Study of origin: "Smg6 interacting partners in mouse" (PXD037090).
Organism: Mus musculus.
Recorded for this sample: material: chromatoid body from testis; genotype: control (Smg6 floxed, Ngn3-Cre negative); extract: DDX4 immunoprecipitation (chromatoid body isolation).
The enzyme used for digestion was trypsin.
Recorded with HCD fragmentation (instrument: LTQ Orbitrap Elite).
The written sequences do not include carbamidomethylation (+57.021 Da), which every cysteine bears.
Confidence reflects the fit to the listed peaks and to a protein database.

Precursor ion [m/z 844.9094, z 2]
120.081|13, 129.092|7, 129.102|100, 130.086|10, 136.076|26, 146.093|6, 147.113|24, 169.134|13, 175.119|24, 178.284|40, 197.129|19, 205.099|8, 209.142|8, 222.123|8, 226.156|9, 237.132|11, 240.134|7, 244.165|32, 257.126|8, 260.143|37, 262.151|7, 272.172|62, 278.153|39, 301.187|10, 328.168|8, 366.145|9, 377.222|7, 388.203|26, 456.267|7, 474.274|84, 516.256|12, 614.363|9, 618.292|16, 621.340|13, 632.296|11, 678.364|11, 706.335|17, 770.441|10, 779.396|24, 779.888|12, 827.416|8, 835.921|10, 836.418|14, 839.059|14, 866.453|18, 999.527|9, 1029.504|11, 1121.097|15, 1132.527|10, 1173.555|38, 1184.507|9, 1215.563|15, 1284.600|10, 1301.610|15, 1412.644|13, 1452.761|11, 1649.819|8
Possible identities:
* MKQQGSYSTGFPVMK (secure)
PTMs: none; Chemical formula: C74H117N19O22S2; Calculated mass: 1687.8062 Da; Precursor error: -1.2 ppm; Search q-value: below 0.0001; Protein: Tudor domain-containing protein 5 (Tdrd5, Q5VCS6); Residues: 218-232; Protein's organism: Mus musculus; Order taken from the database: G5-S6, S8-T9
Fragment assignments: 147.113 is y1; 278.153 is y2; 377.222 is y3; 474.274 is y4; 621.340 is y5; 678.364 is y6; 866.453 is y8; 1029.504 is y9; 1173.555 is y11; 1301.610 is y12; 779.396 is y14^2; 260.143 is b2; 388.203 is b3; 516.256 is b4; 1215.563 is b11; 706.335 is b13^2; 129.102 is y1-H2O; 130.086 is y1-NH3; 456.267 is y4-H2O; 1284.600 is y12-NH3; 1412.644 is y13-NH3; 169.134 is internal-PV-CO; 197.129 is internal-PV; 257.126 is internal-QQ; 328.168 is internal-PVM; 120.081 is imm F; 136.076 is imm Y